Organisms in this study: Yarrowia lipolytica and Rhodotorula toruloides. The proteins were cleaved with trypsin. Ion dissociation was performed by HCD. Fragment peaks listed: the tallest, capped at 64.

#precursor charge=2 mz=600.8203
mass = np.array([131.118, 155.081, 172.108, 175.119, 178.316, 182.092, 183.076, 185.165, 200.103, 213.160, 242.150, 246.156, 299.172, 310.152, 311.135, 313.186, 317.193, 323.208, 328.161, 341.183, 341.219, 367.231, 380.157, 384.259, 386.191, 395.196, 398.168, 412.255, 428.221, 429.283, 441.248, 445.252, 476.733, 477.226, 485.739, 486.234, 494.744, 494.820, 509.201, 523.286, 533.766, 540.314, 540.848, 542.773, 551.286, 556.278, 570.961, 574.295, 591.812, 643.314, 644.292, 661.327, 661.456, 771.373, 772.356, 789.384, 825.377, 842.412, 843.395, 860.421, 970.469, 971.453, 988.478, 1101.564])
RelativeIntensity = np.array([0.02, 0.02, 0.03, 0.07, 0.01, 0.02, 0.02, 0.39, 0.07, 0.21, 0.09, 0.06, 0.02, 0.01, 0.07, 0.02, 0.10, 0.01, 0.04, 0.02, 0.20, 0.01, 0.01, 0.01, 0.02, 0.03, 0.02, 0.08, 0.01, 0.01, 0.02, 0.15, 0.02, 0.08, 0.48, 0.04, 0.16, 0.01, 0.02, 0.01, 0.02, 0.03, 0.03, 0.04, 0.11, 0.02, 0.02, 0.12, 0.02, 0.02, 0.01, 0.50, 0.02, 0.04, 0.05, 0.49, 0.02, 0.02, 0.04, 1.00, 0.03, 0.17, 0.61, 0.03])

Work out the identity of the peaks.
175.119: y1 +R | 246.156: y2 +A | 317.193: y3 +A | 445.252: y4 +Q | 574.295: y5 +E | 661.327: y6 +S | 789.384: y7 +Q | 395.196: y7++ | 860.421: y8 +A | 988.478: y9 +Q | 494.744: y9++ | 1101.564: y10 +L | 551.286: y10++ | 213.160: b2 +VL | 341.219: b3 +Q | 412.255: b4 +A | 540.314: b5 +Q | 428.221: y4-NH3 | 556.278: y5-H2O | 643.314: y6-H2O | 771.373: y7-H2O | 772.356: y7-NH3 | 386.191: y7-H2O++ | 842.412: y8-H2O | 843.395: y8-NH3 | 970.469: y9-H2O | 971.453: y9-NH3 | 485.739: y9-H2O++ | 486.234: y9-NH3++ | 542.773: y10-NH3++ | 323.208: b3-H2O | 523.286: b5-NH3 | 185.165: a2 | 384.259: a4 | 591.812: precursor-H2O++ | 172.108: QA-CO internal | 200.103: QA internal | 242.150: LQ internal | 313.186: LQA internal | 328.161: QAQ internal | 441.248: LQAQ internal

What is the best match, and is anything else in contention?
VLQAQSEQAAR (secure, 99%)

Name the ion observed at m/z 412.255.
The m/z 412.255 peak is b4, meaning the first 4 residues (VLQA), charge 1+.

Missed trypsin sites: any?
Missed cleavages: none.

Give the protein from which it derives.
Metalion binding protein (Rt10032_c25g6760, A0A511KQW4, Rhodotorula toruloides), residues 421 to 431; it is shared, with other genes numbering 3.